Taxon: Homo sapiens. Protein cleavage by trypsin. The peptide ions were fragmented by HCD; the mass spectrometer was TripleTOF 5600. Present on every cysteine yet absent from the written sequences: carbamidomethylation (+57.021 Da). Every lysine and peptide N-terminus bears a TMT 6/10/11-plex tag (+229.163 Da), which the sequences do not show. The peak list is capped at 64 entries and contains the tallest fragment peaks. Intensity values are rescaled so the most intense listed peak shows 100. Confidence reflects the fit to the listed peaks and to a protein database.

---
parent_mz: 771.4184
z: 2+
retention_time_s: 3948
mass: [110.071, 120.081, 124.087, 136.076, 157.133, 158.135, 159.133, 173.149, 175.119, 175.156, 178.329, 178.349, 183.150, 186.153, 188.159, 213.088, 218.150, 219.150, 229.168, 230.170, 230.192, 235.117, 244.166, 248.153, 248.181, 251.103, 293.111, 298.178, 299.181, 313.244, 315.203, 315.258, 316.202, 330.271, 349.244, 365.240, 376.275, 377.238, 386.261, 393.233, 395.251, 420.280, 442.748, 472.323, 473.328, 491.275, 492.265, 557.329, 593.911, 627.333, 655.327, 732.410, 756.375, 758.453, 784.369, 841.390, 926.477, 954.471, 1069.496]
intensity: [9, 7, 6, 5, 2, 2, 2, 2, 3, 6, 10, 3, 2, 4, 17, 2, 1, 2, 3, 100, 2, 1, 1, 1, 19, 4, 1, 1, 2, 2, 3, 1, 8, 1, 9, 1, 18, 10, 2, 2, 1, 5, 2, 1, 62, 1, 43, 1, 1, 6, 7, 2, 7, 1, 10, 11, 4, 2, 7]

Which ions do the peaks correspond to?
* 376.275 = y1
* 473.328 = y2
* 758.453 = y5
* 377.238 = b1
* 492.265 = b2
* 655.327 = b3
* 784.369 = b4
* 841.390 = b5
* 954.471 = b6
* 1069.496 = b7
* 349.244 = a1
* 627.333 = a3
* 756.375 = a4
* 926.477 = a6
* 213.088 = internal-DP
* 293.111 = internal-YE
* 120.081 = imm F
* 136.076 = imm Y
* 230.170 = whole tag

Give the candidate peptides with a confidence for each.
FDYEGLDPK [0.99]